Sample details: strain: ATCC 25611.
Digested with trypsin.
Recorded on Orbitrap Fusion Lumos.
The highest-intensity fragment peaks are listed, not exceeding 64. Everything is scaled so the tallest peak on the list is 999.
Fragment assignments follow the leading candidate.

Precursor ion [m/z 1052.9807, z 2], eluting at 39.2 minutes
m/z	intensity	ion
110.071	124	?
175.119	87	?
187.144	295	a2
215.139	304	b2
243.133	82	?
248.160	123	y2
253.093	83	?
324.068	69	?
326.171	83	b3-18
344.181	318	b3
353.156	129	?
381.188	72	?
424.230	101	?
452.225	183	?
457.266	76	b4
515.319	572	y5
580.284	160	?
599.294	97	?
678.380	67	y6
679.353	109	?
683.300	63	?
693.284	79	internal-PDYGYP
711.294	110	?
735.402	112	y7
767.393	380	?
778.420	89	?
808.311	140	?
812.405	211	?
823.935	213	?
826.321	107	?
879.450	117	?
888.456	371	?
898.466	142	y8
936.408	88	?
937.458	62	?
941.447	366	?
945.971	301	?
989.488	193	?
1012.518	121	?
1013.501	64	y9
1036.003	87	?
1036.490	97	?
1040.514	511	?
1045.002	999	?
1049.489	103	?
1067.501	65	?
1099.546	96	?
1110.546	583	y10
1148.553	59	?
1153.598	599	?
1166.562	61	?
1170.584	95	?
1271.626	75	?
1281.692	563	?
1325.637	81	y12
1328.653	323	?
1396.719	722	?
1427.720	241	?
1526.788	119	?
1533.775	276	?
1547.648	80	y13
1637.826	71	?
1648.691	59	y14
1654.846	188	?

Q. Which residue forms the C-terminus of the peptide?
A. Lysine (K)

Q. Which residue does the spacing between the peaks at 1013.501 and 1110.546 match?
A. The difference is 97.045, which corresponds to proline (P), residue mass 97.053.

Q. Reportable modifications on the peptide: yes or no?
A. Yes, the peptide carries cysteinylation on C6.

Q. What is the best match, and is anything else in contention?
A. TIELTC(+119.00)SQPDYGYPAVTK, probability 0.90

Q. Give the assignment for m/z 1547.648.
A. That's y13 at m/z 1547.648, in other words the last 13 residues (CSQPDYGYPAVTK), charge 1+.